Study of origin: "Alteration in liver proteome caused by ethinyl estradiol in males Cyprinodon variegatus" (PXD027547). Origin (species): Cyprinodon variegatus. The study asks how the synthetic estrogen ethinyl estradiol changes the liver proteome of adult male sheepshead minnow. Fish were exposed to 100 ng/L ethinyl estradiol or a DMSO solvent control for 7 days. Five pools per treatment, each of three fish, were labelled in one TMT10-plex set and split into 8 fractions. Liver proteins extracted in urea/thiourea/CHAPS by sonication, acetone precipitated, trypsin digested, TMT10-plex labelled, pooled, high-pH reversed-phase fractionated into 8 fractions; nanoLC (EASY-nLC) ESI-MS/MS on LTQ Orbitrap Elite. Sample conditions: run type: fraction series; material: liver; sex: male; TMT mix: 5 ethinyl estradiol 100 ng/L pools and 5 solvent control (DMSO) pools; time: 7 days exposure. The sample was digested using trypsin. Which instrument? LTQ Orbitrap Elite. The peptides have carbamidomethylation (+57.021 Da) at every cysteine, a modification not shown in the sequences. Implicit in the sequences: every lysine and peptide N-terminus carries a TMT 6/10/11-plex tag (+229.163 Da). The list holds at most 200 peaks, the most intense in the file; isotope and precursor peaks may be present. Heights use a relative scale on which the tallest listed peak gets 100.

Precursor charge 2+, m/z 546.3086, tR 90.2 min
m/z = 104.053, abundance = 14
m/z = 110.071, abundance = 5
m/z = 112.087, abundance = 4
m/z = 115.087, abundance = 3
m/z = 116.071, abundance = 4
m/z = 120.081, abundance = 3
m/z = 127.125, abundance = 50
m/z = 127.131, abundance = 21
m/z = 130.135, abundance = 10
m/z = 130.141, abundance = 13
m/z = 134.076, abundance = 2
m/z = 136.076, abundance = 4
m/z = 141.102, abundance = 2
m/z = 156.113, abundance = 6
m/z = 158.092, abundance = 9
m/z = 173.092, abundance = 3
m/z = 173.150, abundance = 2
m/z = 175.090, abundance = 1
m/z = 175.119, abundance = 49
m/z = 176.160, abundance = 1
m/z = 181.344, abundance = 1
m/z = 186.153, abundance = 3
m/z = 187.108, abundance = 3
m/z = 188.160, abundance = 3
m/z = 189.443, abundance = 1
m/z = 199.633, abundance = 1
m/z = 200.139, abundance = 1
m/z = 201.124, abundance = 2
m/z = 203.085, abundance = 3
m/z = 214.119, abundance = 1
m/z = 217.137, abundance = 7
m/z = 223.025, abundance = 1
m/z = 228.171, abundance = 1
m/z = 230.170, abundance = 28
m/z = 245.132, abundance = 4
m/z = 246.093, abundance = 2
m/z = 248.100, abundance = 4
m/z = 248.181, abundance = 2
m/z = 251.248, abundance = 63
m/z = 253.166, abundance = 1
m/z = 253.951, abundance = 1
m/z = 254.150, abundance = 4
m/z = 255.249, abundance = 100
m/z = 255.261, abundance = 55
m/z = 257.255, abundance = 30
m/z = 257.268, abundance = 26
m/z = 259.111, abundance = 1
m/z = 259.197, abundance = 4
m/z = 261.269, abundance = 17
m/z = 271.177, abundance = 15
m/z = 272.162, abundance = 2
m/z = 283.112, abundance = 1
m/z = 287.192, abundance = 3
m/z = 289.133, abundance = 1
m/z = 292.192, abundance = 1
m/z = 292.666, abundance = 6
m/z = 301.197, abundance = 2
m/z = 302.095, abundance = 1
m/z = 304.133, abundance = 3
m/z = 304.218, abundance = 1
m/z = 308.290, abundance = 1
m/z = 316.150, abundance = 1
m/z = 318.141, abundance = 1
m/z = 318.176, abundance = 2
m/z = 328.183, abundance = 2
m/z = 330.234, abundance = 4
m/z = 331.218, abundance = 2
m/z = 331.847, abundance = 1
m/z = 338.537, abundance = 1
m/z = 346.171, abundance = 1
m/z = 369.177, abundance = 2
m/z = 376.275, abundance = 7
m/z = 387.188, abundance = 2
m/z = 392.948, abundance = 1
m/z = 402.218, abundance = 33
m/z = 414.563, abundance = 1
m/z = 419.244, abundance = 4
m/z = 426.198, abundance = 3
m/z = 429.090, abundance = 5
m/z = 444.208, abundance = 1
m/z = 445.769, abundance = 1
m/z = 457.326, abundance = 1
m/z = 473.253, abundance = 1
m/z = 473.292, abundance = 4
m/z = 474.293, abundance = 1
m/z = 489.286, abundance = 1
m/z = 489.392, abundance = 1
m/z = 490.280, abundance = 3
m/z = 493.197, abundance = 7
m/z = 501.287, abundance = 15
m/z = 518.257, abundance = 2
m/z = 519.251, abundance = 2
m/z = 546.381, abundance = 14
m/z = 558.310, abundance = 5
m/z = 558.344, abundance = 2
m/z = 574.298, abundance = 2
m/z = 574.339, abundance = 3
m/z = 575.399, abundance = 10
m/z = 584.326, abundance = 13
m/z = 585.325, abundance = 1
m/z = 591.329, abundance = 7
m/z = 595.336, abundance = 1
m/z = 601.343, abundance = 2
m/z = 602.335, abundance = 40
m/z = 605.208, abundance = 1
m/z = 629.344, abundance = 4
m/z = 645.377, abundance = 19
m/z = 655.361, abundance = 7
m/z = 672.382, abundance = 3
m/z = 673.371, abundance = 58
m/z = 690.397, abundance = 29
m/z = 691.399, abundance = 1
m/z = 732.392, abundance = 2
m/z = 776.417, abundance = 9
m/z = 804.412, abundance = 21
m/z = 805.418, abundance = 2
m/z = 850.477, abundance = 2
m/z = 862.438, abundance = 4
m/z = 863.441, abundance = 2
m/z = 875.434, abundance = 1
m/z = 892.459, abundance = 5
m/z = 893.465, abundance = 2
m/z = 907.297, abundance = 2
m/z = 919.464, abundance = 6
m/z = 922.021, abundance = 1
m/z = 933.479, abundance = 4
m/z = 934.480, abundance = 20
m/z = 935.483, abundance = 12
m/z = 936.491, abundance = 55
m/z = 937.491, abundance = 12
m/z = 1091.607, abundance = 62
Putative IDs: {"GDVTAMIR": "99%"}
Theoretical neutral mass: 1090.6008 Da | Intensity explained: 49% | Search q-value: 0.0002 | Source protein: Filamin-B-like (A0A3Q2DPS8) | Location: 386-393 | Species: Cyprinodon variegatus | Order taken from the database: none
Annotation: y1 175.119; y3 419.244; y4 490.280; y5 591.329; y6 690.397; b1 287.192; b2 402.218; b3 501.287; b4 602.335; b5 673.371; b6 804.412; y1-NH3 158.092; y2-NH3 271.177; y4-NH3 473.253; y5-NH3 574.298; y6-H2O 672.382; b4-H2O 584.326; b5-H2O 655.361; a1 259.197; a3 473.292; a4 574.339; a5 645.377; a6 776.417; prec 1091.607; int VTA-H2O 254.150; int VTA 272.162; int TAM 304.133; int DVT 316.150; int DVTA 387.188; immonium M 104.053; immonium R-NH3 112.087; tag ion 230.170; tag reporter 127.125; tag reporter 127.131; tag reporter 130.135; tag reporter 130.141; a3+i 474.293; b4-H2O+i 585.325; y6+i 691.399; b6+i 805.418